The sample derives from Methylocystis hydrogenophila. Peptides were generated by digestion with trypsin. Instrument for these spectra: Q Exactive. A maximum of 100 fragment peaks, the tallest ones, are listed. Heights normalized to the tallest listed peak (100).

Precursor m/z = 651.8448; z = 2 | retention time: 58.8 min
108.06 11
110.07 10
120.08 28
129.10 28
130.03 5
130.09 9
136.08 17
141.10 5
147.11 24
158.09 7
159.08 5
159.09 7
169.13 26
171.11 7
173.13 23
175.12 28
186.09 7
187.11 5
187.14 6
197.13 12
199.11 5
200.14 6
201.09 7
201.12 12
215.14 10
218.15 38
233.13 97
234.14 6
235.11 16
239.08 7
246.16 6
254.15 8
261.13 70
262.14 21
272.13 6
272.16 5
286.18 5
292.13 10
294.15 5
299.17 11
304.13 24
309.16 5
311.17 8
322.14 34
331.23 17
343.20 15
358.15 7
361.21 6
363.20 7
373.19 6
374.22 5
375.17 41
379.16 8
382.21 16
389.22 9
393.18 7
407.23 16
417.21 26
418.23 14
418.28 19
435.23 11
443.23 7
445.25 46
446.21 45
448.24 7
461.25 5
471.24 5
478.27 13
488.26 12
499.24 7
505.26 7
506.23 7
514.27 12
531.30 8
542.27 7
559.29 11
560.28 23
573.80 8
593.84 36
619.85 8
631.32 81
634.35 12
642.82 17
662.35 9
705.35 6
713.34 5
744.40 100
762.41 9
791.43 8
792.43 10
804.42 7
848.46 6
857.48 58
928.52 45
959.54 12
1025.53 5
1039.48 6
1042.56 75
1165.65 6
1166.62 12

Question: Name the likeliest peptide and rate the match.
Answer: M(+15.99)LNALIADAQAR
Reliability: firm, 99%

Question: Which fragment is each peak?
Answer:
- y1, 175.12
- y2, 246.16
- y3, 374.22
- y4, 445.25
- y5, 560.28
- y6, 631.32
- y7, 744.40
- y8, 857.48
- y9, 928.52
- y10, 1042.56
- b2, 261.13
- b3, 375.17
- b4, 446.21
- b5, 559.29
- y1-NH3, 158.09
- y10-NH3, 1025.53
- b2-CH4SO, 197.13
- b3-CH4SO, 311.17
- b3-NH3, 358.15
- b4-CH4SO, 382.21
- b5-NH3, 542.27
- a2, 233.13
- a5, 531.30
- internal NA, 186.09
- internal LNA, 299.17

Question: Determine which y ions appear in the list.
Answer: y1, y2, y3, y4, y5, y6, y7, y8, y9 and y10.

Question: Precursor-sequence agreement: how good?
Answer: The error is -0.9 ppm relative to the theoretical m/z of 651.8454.